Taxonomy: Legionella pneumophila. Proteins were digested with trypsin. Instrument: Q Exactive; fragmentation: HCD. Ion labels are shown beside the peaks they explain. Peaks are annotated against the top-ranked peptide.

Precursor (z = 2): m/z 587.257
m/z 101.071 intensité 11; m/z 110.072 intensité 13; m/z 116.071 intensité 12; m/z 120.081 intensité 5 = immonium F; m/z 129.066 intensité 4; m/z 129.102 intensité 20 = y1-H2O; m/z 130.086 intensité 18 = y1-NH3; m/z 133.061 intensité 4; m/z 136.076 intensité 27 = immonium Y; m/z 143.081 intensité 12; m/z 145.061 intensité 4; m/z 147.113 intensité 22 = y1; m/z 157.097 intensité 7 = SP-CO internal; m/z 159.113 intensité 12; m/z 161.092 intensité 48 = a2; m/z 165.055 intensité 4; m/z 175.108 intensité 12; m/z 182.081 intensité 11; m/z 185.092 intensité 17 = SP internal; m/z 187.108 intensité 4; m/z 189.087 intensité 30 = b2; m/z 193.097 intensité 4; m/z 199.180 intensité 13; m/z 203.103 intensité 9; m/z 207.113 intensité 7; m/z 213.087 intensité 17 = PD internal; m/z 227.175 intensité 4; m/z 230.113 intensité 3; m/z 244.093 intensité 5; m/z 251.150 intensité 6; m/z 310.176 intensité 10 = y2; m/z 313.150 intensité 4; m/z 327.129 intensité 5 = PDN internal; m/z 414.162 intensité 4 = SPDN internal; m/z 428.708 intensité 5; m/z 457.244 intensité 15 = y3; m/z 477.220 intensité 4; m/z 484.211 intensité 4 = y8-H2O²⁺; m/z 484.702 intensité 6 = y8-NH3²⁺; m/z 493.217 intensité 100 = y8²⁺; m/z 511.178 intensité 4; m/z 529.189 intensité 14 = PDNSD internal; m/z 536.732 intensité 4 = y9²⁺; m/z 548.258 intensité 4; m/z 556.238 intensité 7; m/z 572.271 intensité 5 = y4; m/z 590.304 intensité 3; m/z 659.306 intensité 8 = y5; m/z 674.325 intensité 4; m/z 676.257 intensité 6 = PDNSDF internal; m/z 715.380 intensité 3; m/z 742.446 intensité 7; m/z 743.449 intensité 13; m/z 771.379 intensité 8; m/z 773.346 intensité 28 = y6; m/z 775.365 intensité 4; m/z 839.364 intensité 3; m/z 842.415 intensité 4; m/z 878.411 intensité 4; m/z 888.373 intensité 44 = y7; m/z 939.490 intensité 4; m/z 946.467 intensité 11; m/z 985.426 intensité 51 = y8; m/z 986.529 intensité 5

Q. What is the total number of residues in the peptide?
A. It contains 10 residues.

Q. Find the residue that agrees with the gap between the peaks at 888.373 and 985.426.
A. The two peaks differ by 97.053; this matches proline (P), residue mass 97.053.

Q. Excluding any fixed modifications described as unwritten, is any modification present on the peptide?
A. No.

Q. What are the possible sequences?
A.
#1 TSPDNSDFYK [0.99]

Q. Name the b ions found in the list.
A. b2.